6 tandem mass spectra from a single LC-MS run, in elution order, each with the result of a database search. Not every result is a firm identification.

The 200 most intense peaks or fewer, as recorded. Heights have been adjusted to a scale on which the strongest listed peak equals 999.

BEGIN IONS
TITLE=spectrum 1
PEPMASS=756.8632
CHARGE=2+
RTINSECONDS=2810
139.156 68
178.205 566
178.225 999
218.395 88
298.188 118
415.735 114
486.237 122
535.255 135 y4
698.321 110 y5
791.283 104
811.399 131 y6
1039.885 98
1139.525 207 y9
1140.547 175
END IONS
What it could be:
1. K[GG]MAQELYMEQK - 90%
Mods: a diglycine remnant of ubiquitin on K1; Molecular formula: C64H105N17O21S2; Mass error: +0.4 ppm; Explained intensity: 19%; Species: Homo sapiens; Residues the ladder does not order: K1-M2, A3-E5, M8-K11

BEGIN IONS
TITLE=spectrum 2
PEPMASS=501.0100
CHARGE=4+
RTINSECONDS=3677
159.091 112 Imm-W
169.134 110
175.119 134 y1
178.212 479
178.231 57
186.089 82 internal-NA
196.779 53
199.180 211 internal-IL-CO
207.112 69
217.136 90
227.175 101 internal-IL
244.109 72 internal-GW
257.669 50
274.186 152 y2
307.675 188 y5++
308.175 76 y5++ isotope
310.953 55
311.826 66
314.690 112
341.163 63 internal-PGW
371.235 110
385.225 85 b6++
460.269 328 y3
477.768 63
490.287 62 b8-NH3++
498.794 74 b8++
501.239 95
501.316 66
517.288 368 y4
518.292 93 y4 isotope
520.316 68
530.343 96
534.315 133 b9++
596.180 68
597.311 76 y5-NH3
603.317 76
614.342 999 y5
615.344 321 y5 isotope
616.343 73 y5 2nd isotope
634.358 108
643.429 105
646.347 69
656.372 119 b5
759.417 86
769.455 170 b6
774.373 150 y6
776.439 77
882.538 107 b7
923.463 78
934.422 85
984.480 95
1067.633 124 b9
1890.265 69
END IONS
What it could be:
1. KGDK[GG]ILLNAC[Carbamidomethyl]C[Carbamidomethyl]PGWVR - 70%
2. K[GG]GDKILLNAC[Carbamidomethyl]C[Carbamidomethyl]PGWVR - 30%
Too few site-determining ions to place the modification firmly.
Species: Homo sapiens

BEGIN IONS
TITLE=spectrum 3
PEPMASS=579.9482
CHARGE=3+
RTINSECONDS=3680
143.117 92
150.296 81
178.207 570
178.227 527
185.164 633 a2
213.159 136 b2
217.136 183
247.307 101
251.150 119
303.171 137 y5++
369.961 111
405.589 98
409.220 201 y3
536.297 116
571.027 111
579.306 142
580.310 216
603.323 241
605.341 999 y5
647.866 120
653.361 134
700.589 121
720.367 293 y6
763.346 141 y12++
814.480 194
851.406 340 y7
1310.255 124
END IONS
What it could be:
1. LVMEDGK[GG]MDPVAYR - 90%
Mods: a diglycine remnant of ubiquitin on K7; Molecular formula: C74H120N20O24S2; Mass error: +0.1 ppm; Explained intensity: 46%; Species: Homo sapiens; Residues the ladder does not order: L1-V2, M3-K7, P10-V11, A12-R14

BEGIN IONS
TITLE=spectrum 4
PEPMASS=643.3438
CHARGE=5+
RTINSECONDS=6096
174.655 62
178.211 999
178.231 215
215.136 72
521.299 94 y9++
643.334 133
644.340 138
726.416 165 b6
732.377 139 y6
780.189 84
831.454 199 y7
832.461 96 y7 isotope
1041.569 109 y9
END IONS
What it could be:
1. AK[GG]LAEVLEAVMPHLDQTPNPLVSSVFHR - 60%

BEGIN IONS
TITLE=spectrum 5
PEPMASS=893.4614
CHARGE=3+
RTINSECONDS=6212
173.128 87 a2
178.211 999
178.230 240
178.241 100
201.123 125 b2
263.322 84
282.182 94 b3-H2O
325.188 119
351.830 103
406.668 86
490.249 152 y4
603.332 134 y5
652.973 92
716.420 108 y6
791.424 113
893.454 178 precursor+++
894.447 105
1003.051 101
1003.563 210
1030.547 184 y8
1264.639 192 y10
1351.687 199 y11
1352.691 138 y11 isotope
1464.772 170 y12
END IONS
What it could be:
1. LSVADSQAEAK[GG]LSSFWQLIVDEK - 90%
Mods: a diglycine remnant of ubiquitin on K11; Molecular formula: C119H188N30O40; Mass error: +0.9 ppm; Explained intensity: 43%; Species: Homo sapiens; Residues the ladder does not order: L1-S2, V3-K11, S14-F15, W16-Q17, V20-K23

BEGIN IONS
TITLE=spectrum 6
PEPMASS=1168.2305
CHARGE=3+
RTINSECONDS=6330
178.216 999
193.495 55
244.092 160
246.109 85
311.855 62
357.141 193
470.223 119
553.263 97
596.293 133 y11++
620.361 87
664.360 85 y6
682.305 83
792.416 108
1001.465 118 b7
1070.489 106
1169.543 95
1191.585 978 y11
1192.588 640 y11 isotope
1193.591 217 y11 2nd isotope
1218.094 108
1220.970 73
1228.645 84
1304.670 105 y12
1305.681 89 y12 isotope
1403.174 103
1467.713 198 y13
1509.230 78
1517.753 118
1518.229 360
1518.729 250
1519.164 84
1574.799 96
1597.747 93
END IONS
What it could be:
1. K[GG]C[Carbamidomethyl]LIDQELLSMANFEEYIPLDSDTVSTTR - 60%

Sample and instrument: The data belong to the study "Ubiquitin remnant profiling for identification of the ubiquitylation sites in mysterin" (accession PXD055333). Sample: Homo sapiens. Experimental condition: strain: HEK293T; material: cells; genotype: mysterin RING finger mutant (H4014N) overexpression; extract: K-ε-GG ubiquitin remnant peptide enrichment. Digestion: trypsin. The mass spectrometer used was Orbitrap Fusion Lumos, with HCD as the fragmentation method.